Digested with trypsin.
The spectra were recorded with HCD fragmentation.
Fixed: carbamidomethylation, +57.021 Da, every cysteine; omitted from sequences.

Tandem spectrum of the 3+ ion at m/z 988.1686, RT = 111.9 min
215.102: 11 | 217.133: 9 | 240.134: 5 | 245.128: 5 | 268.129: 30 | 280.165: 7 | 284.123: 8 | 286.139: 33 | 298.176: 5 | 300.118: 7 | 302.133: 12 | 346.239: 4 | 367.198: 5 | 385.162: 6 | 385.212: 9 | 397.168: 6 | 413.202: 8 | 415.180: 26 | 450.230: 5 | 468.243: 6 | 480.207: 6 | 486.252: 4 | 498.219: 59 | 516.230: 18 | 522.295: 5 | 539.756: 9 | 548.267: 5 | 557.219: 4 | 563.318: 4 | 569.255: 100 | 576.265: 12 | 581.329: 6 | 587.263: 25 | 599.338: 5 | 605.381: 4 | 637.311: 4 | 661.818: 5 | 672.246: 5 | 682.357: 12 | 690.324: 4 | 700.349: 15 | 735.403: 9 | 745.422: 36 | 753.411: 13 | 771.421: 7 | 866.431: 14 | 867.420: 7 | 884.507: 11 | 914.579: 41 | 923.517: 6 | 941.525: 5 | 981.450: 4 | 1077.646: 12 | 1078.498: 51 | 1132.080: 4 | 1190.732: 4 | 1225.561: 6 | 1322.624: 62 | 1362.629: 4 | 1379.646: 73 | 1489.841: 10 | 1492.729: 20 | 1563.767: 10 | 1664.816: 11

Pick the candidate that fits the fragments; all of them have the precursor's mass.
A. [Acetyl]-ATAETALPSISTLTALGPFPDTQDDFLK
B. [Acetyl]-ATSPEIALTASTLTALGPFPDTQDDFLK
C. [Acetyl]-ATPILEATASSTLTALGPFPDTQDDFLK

Answer: A
Ion matches (b and y): 20 for A, 16 for B and 15 for C.

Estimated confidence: firm
Peak annotations: b2+ = 215.102, internal PF-CO = 217.133, internal PF = 245.128, b3-H2O+ = 268.129, internal LPS-H2O = 280.165, internal TAE-H2O = 284.123, b3+ = 286.139, internal LPS = 298.176, internal TAE = 302.133, b4-H2O+ = 397.168, b4+ = 415.180, internal PSIST = 486.252, b5-H2O+ = 498.219, b5+ = 516.230, y4+ = 522.295, y9++ = 539.756, internal PDTQD = 557.219, b6-H2O+ = 569.255, b6+ = 587.263, internal PSISTL = 599.338, y11++ = 661.818, internal PDTQDD = 672.246, y12++ = 690.324, b7+ = 700.349, y7+ = 866.431, y8+ = 981.450, y9+ = 1078.498, y21++ = 1132.080, y10+ = 1225.561, y11+ = 1322.624, y12-NH3+ = 1362.629, y12+ = 1379.646, y13+ = 1492.729, y14+ = 1563.767, y15+ = 1664.816